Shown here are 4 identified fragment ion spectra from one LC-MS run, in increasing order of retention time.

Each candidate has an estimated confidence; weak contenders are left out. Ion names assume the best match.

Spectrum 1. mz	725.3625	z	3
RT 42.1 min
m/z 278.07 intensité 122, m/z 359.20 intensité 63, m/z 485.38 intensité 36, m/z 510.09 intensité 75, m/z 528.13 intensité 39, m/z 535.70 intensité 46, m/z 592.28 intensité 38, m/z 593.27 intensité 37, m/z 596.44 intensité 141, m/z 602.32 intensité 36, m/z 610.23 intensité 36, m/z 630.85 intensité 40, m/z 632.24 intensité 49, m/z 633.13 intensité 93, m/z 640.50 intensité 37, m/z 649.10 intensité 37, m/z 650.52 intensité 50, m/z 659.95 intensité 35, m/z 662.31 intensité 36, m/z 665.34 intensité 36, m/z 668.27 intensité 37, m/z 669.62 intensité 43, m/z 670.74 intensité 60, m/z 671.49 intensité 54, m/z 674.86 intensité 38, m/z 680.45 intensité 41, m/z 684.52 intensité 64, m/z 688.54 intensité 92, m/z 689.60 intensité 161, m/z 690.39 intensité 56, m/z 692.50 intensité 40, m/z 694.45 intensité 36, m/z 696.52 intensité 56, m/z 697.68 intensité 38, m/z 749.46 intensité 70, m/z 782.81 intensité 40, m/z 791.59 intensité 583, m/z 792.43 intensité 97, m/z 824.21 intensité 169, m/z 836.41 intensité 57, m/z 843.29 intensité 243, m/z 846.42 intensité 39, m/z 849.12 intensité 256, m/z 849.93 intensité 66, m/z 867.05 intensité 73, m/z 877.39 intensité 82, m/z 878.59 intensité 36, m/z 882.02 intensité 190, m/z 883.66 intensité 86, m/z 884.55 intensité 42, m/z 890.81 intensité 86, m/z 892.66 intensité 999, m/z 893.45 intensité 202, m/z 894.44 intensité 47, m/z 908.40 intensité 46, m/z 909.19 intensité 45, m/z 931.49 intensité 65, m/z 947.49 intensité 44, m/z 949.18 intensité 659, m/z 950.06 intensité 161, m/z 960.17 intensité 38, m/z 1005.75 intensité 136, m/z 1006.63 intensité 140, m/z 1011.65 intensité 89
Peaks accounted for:
359.20: y3+ +AIR
602.32: y5+ +QN[Deamidated]
749.46: y6+ +F
877.39: y7+ +Q
791.59: y13++
849.12: y14++ +D
892.66: y15++ +S
949.18: y16++ +I
633.13: y16+++
278.07: b2+ +YN
836.41: b7+
908.40: b15++
883.66: y15-H2O++
662.31: b6-H2O+
1005.75: y8+ or y17++
Sequence: YNISDSRPHVQQFQN[Deamidated]AIR - fairly confident; YNISDSRPHVQQFQ[Deamidated]NAIR - doubtful
Molecular formula: C94H144N30O30 | Error: -0.4 ppm | Bonds covered: 9 of 17

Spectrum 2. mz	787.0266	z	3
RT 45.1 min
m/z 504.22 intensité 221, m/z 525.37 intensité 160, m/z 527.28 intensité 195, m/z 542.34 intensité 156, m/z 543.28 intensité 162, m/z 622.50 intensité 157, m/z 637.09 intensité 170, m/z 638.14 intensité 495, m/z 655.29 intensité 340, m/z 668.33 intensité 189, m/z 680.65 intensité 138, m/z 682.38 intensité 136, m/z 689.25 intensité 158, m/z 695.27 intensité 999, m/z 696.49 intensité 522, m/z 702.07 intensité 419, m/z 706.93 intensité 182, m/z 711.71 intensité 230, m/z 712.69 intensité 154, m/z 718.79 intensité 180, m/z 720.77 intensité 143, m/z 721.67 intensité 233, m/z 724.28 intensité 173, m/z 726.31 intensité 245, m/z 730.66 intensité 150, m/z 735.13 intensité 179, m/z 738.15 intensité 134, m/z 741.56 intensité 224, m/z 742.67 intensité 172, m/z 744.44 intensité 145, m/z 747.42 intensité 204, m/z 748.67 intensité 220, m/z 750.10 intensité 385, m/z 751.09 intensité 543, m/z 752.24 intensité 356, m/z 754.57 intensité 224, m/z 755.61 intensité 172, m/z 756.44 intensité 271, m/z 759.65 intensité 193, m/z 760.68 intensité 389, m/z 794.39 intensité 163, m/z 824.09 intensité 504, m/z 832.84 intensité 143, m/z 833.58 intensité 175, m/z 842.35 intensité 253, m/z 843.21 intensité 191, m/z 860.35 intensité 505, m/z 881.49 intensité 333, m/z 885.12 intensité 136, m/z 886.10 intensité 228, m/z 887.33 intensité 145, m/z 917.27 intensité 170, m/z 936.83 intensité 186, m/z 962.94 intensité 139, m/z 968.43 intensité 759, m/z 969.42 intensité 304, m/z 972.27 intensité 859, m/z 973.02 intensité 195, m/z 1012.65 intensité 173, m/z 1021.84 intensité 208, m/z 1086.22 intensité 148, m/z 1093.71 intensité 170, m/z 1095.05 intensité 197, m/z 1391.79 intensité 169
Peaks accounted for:
695.27: y5+
794.39: y6+ +V
881.49: y7+ +S
968.43: y8+ +S
706.93: y13++
750.10: y14++ +S
886.10: y17++ +GTI
972.27: y19++ +N[Deamidated]G
1021.84: y20++ +V
1095.05: y21++ +F
747.42: b8+
860.35: b9+ +I
1391.79: b15+
832.84: b18++ +SSV
638.14: b14-H2O++
824.09: b18-H2O++
969.42: y8+ iso1
Sequence: AVFVN[Deamidated]GGTISSNSGVSSVC[Carbamidomethyl]EC[Carbamidomethyl]AR - fairly confident
Molecular formula: C95H155N29O37S2 | Error: -0.0 ppm | Bonds covered: 11 of 22

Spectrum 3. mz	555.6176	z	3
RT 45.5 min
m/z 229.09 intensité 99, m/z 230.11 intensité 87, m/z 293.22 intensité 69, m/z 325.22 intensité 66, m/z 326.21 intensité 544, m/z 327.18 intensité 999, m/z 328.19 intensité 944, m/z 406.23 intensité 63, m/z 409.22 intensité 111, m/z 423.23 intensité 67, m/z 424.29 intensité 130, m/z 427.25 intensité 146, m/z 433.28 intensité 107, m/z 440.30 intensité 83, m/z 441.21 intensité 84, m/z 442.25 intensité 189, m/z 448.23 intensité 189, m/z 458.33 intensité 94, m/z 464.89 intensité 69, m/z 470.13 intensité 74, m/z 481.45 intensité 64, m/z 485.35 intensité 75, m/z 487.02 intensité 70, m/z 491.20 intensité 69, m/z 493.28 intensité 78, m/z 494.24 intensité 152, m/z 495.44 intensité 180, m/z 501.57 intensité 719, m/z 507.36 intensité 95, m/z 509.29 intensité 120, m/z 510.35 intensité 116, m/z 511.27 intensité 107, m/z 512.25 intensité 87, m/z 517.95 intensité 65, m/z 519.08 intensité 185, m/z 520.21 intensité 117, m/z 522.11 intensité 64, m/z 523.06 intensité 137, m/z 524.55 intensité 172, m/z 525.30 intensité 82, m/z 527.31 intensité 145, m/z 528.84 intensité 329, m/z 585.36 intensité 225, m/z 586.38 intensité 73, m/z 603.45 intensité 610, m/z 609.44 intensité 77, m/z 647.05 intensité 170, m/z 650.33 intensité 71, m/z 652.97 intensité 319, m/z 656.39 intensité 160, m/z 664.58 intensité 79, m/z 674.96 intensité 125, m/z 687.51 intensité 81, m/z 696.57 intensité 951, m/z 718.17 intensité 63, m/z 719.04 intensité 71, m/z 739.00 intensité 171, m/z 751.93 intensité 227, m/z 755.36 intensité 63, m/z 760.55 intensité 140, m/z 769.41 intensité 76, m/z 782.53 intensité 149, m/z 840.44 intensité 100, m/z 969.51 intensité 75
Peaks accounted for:
448.23: y3+ +LC[Carbamidomethyl]R
585.36: y4+ +H
293.22: y4++
656.39: y5+ +A
769.41: y6+ +L
840.44: y7+ +A
969.51: y8+ +E
485.35: y8++
603.45: y10++ +VH
652.97: y11++ +V
696.57: y12++ +S
760.55: y13++ +Q
441.21: b5-H2O+
442.25: b5-NH3+
586.38: y4+ iso1
Sequence: GSQSVVHEALAHLC[Carbamidomethyl]R at M+1 - confident
Molecular formula: C69H114N24O22S | Bonds covered: 10 of 14

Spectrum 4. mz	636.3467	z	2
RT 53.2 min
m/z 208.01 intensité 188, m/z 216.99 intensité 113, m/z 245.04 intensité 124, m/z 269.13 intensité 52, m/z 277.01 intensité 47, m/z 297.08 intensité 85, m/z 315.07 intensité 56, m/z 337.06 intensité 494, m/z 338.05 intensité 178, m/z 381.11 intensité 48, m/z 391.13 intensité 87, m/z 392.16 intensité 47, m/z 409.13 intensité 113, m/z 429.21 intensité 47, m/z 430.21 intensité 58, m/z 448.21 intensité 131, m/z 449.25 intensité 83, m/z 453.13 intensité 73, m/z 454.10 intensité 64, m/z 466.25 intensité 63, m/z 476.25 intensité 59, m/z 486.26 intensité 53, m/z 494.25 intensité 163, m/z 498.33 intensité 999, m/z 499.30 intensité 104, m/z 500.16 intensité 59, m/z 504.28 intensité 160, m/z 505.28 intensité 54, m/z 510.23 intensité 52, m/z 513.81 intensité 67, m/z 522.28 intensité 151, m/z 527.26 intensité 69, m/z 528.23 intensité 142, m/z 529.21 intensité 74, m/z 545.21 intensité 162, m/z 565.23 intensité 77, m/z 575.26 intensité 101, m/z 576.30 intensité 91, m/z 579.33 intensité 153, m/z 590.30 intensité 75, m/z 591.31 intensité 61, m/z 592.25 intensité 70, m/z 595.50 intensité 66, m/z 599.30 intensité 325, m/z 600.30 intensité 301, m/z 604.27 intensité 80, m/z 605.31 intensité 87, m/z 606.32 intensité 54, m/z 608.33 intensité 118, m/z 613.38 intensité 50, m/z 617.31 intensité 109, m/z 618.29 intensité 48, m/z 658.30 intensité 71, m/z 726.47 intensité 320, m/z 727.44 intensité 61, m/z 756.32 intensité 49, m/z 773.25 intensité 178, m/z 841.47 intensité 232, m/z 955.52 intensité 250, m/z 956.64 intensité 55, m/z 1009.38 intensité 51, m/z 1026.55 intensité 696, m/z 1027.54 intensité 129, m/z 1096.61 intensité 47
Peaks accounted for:
498.33: y4+
613.38: y5+ +D
726.47: y6+ +I
841.47: y7+ +D
955.52: y8+ +N
1026.55: y9+ +A
513.81: y9++
579.33: y10++ +M
245.04: b2+ +IM
430.21: b4+ +AN
545.21: b5+ +D
658.30: b6+ +I
773.25: b7+ +D
1096.61: b10+ +PLL
527.26: b5-H2O+
528.23: b5-NH3+
756.32: b7-NH3+
216.99: a2+
499.30: y4+ iso1
727.44: y6+ iso1
956.64: y8+ iso1
1027.54: y9+ iso1
Sequence: IMANDIDPLLR at M+1 - confident
Molecular formula: C55H95N15O17S | Bonds covered: 8 of 10

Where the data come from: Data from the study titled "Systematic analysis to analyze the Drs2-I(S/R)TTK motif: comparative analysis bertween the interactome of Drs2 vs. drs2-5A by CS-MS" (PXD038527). The origin of the sample is Saccharomyces cerevisiae. The study examines which proteins bind the ISTTK motif in the N-terminal tail of the yeast flippase Drs2. GFP pull-downs after in vivo DSSO crosslinking compare the interactome of Drs2-GFP with that of the drs2-5A-GFP mutant (ISTTK replaced by AAAAA). Sample details: material: cells; treatment: DSSO crosslinking 2.5 mM; extract: GFP-Trap pull-down. The proteins underwent trypsin digestion. Tandem mass spectra were obtained on LTQ Orbitrap Velos by means of CID fragmentation. Fragment masses are of low resolution, good to about 0.5 m/z.